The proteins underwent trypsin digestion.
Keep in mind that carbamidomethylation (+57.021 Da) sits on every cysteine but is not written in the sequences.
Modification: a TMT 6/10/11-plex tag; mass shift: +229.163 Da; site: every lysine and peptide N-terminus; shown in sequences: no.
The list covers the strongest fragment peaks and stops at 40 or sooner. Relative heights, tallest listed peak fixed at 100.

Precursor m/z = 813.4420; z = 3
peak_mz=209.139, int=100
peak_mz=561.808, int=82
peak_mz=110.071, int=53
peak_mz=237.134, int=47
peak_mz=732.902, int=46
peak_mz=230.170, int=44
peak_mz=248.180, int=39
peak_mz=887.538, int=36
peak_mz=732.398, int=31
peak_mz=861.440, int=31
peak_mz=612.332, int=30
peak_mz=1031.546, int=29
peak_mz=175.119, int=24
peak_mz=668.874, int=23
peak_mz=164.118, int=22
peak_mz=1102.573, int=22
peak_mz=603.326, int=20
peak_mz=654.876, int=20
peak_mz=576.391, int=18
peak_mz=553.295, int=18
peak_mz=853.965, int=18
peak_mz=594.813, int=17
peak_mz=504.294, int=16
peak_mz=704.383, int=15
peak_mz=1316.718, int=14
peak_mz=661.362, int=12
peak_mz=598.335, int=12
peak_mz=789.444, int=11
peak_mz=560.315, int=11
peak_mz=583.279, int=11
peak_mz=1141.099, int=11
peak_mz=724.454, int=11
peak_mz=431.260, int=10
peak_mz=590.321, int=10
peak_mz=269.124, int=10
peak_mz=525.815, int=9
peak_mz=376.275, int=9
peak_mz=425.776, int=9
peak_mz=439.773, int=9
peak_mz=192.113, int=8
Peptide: IIREHEDTLAGIEATGVTQR, firm
Mods: only the fixed ones | Calculated monoisotopic mass: 2437.3128 Da | Mass error: -3.5 ppm | Bond coverage: 12 of 19 | Precursor neutral mass: 2437.304 Da | Residues the ladder does not order: I1-H5, G16-Q19
Interpreted peaks:
peak_mz=209.139, int=100, assignment=unassigned
peak_mz=561.808, int=82, assignment=b7(2+)
peak_mz=110.071, int=53, assignment=imm(H)
peak_mz=237.134, int=47, assignment=unassigned
peak_mz=732.902, int=46, assignment=b11(2+)
peak_mz=230.170, int=44, assignment=tag ion
peak_mz=248.180, int=39, assignment=unassigned
peak_mz=887.538, int=36, assignment=unassigned
peak_mz=732.398, int=31, assignment=y7
peak_mz=861.440, int=31, assignment=y8
peak_mz=612.332, int=30, assignment=b8(2+)
peak_mz=1031.546, int=29, assignment=y10
peak_mz=175.119, int=24, assignment=y1
peak_mz=668.874, int=23, assignment=b9(2+)
peak_mz=164.118, int=22, assignment=unassigned
peak_mz=1102.573, int=22, assignment=y11
peak_mz=603.326, int=20, assignment=b8-H2O(2+)
peak_mz=654.876, int=20, assignment=unassigned
peak_mz=576.391, int=18, assignment=unassigned
peak_mz=553.295, int=18, assignment=b7-NH3(2+)
peak_mz=853.965, int=18, assignment=b13(2+)
peak_mz=594.813, int=17, assignment=unassigned
peak_mz=504.294, int=16, assignment=b6(2+)
peak_mz=704.383, int=15, assignment=unassigned
peak_mz=1316.718, int=14, assignment=y13
peak_mz=661.362, int=12, assignment=y6
peak_mz=598.335, int=12, assignment=unassigned
peak_mz=789.444, int=11, assignment=b12(2+)
peak_mz=560.315, int=11, assignment=y5
peak_mz=583.279, int=11, assignment=unassigned
peak_mz=1141.099, int=11, assignment=unassigned
peak_mz=724.454, int=11, assignment=b4-NH3
peak_mz=431.260, int=10, assignment=b5-NH3(2+)
peak_mz=590.321, int=10, assignment=unassigned
peak_mz=269.124, int=10, assignment=unassigned
peak_mz=525.815, int=9, assignment=unassigned
peak_mz=376.275, int=9, assignment=unassigned
peak_mz=425.776, int=9, assignment=unassigned
peak_mz=439.773, int=9, assignment=b5(2+)
peak_mz=192.113, int=8, assignment=unassigned